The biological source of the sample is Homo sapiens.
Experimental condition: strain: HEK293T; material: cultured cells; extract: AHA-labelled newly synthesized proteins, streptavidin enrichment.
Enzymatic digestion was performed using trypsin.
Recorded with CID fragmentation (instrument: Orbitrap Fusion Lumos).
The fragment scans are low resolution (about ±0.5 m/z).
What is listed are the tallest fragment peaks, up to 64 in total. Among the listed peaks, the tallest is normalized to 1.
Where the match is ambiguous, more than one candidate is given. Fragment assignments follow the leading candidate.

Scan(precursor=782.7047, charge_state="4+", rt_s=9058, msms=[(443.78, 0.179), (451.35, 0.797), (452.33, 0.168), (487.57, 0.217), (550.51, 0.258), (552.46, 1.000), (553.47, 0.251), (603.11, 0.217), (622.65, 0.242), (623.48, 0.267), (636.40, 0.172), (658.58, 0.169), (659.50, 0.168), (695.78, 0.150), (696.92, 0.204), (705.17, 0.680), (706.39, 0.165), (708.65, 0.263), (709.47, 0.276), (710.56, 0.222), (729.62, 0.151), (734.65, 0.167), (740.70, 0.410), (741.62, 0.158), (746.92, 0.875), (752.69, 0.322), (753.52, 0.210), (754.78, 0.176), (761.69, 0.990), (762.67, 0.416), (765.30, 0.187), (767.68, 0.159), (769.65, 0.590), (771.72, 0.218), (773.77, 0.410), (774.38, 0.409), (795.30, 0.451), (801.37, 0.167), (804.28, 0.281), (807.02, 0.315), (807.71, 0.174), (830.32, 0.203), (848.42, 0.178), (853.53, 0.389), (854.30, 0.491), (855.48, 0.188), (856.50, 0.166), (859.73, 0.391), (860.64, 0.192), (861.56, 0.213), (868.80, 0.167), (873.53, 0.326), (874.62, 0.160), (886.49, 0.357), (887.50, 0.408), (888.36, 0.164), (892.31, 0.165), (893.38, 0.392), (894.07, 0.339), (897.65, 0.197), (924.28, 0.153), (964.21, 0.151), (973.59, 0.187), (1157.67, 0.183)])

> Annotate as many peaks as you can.
y1 451.35; y1+i 452.33; y2 552.46; y2+i 553.47; y3 623.48; b12(2+) 705.17; b13-H2O(2+) 752.69; b13(2+) 761.69; y12(2+) 804.28; b15(2+) 859.73; y5 873.53; y5+i 874.62; b6 886.49; b7 973.59

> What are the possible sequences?
  [TMTpro]-GAILNISSGSGM[Oxidation]LPVPLLTIYSATK[TMTpro] | 0.99

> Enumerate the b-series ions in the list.
b6, b7, b12, b13 and b15.

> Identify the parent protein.
Very-long-chain 3-oxoacyl-CoA reductase (HSD17B12, Q53GQ0), residues 182 to 206.

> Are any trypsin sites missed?
None present.